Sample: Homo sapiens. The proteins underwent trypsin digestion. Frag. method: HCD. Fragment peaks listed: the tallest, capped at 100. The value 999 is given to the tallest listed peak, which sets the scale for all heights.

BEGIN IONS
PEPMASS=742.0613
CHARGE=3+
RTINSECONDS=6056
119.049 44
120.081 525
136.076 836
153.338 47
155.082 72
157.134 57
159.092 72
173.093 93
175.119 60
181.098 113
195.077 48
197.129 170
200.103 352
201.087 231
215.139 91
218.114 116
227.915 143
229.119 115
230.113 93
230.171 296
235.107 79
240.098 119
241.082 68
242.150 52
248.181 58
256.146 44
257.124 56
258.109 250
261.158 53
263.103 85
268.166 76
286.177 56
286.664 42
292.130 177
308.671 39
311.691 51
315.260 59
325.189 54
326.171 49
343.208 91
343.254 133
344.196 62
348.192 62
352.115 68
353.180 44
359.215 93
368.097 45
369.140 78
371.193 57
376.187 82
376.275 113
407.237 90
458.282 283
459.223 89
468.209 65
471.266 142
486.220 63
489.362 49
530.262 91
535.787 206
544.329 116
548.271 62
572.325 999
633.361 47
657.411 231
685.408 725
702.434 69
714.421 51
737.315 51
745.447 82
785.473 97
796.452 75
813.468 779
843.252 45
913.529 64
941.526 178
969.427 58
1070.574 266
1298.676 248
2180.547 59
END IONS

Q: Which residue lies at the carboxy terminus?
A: The residue is alanine (A).

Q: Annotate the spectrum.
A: b3+ 572.325, Y immonium 136.076, b5+ 813.468, b4+ 685.408, F immonium 120.081, y2-H2O+ 200.103, tag ion 230.171, b2+ 458.282, b7+ 1070.574, int. QE 258.109, b9+ 1298.676, y2-NH3+ 201.087, a4+ 657.411, b6+ 941.526, int. YQ 292.130, int. LT-H2O 197.129, b1+ 343.254, int. QE-H2O 240.098, y2+ 218.114, a3+ 544.329, int. ID 229.119, a5+ 785.473, int. QE-CO 230.113, int. TA 173.093, int. LT 215.139, int. DF 263.103, int. IDF 376.187, int. DF-CO 235.107, int. LTA-H2O 268.166, int. TA-H2O 155.082, a6+ 913.529, int. QEID 486.220, y5-NH3+ 548.271, int. ALY 348.192, a1+ 315.260, int. QEI 371.193, int. QQ 257.124, int. LTA 286.177, int. FL 261.158, int. LQ 242.150, int. QEI-H2O 353.180

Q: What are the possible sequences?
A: (tmt)-LDNLQQEIDFLTALYQA 99%

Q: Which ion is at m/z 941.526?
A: m/z 941.526: b6+, the first 6 residues (LDNLQQ), charge 1+.

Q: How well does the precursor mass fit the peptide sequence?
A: The theoretical value, m/z 742.0615, yields a relative error of -0.2 ppm.

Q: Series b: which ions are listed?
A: b1, b2, b3, b4, b5, b6, b7 and b9.